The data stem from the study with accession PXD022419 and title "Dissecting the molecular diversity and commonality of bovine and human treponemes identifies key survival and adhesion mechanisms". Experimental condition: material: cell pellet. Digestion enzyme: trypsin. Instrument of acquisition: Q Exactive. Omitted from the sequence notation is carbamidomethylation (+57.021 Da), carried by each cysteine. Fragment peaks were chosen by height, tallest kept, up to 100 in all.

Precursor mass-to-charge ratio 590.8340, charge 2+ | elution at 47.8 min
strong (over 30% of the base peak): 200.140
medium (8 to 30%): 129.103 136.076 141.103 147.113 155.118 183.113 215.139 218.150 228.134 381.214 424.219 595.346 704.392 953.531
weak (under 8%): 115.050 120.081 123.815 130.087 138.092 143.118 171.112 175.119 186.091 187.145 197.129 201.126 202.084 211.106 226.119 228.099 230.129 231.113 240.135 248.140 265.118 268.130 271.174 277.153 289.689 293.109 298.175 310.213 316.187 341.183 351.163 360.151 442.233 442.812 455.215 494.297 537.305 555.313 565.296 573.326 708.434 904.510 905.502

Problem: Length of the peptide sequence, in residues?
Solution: Number of residues: 11.

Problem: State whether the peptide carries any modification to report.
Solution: The answer is no.

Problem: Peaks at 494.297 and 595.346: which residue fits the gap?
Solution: Observed 101.049, residue mass 101.048, matched to threonine (T).

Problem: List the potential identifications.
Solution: NIGSTITLYAK (99%)

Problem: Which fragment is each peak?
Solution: 147.113 is y(1) +K; 218.150 is y(2) +A; 381.214 is y(3) +Y; 494.297 is y(4) +L; 595.346 is y(5) +T; 298.175 is y(5)²⁺; 708.434 is y(6) +I; 953.531 is y(9) +GST; 228.134 is b(2) +NI; 129.103 is y(1)-H2O; 130.087 is y(1)-NH3; 201.126 is y(2)-NH3; 211.106 is b(2)-NH3; 268.130 is b(3)-NH3; 200.140 is a(2); 143.118 is internal IG-CO; 171.112 is internal IG; 187.145 is internal TI-CO; 197.129 is internal TI-H2O; 215.139 is internal TI; 277.153 is internal LY; 316.187 is internal TIT; 136.076 is Y immonium

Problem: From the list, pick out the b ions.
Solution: b2.

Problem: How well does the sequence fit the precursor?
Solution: Against the calculated m/z of 590.8322, the error is +3.0 ppm.

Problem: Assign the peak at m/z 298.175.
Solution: At m/z 298.175 the ion is y(5)²⁺, which denotes the last 5 residues (TLYAK), charge 2+.

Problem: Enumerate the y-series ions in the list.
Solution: y1, y2, y3, y4, y5, y6 and y9.